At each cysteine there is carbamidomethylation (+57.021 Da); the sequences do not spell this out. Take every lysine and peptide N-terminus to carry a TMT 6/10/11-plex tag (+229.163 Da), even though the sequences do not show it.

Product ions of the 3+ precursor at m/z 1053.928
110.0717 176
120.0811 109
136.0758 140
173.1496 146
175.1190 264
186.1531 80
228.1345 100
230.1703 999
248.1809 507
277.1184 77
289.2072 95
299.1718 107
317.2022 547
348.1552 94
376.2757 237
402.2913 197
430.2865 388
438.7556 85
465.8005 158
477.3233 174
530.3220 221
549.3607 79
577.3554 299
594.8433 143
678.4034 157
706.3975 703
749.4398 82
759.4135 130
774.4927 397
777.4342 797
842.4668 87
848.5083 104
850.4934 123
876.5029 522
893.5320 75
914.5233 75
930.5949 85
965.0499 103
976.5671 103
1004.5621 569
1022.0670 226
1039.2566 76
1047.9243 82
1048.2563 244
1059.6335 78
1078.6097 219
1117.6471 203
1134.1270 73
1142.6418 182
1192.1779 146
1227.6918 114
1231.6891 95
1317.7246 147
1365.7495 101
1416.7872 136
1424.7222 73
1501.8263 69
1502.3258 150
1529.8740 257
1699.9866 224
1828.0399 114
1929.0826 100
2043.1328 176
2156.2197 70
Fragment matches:
ion	m/z
y1	376.28
y2	477.32
y5	774.49
y6	930.59
y6++	465.80
y7	1059.63
y7++	530.32
y8++	594.84
y9	1317.72
y10	1416.79
y11	1529.87
y13	1699.99
y13++	850.49
y14	1828.04
y14++	914.52
y15	1929.08
y15++	965.05
y16	2043.13
y16++	1022.07
y17	2156.22
y17++	1078.61
y18++	1142.64
y19++	1192.18
y20++	1227.69
y22++	1365.75
b1	317.20
b2	430.29
b3	577.36
b4	706.40
b5	777.43
b6	876.50
b7	1004.56
b8	1117.65
b9	1231.69
y18-NH3++	1134.13
a1	289.21
a2	402.29
a3	549.36
a4	678.40
a5	749.44
a6	848.51
a7	976.57
parent-H2O+++	1047.92
parent-NH3+++	1048.26
int(VQ)	228.13
int(FE)	277.12
int(AVQ)	299.17
int(FEA)	348.16
imm(F)	120.08
intact tag	230.17
Sequence: SIFEAVQINTQGILVEEERPTVTK - 99%
Matched intensity: 84%
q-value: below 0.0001
Measured neutral mass: 3158.762 Da

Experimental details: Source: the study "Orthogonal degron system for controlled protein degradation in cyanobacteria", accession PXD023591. In terms of species, the sample is from Synechococcus elongatus PCC 7942 = FACHB-805. Proteolytic enzyme: trypsin.